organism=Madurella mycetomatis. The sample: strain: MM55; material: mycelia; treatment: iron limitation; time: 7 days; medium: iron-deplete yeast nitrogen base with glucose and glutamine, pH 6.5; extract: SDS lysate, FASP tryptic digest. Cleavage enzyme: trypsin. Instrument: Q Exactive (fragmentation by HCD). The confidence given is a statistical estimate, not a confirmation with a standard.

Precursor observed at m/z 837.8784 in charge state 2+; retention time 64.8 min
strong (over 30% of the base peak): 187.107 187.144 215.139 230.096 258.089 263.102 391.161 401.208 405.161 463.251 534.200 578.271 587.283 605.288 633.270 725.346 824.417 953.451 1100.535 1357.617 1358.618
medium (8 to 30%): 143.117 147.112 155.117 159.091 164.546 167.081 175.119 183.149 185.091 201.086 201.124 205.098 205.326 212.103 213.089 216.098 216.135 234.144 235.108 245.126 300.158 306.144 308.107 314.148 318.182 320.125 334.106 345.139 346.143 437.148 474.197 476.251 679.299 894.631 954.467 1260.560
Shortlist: {"VSMPC[+57.0215]FEVFDTQSK": "confident, 99%"}
Chemical formula: C73H111N17O24S2; Monoisotopic mass: 1673.7429 Da; Error: -0.4 ppm; Matched intensity: 40%; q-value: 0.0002; Protein match: Transketolase (MMYC01_200365, A0A175WHS9); Species: Madurella mycetomatis; Observed mass: 1673.742 Da; Peptide ends: one end was not made by the enzyme
Peak identities:
* 147.112 = y1
* 187.107 = b2
* 216.135 = y2-H2O
* 234.144 = y2
* 345.139 = internal DTQ
* 405.161 = internal PC[+57.0215]F
* 437.148 = internal C[+57.0215]FE
* 463.251 = y4
* 534.200 = internal PC[+57.0215]FE
* 578.271 = y5
* 633.270 = internal PC[+57.0215]FEV
* 679.299 = y11^2+
* 725.346 = y6
* 824.417 = y7
* 953.451 = y8
* 1100.535 = y9
* 1260.560 = y10
* 1357.617 = y11
* 1358.618 = y11 isotope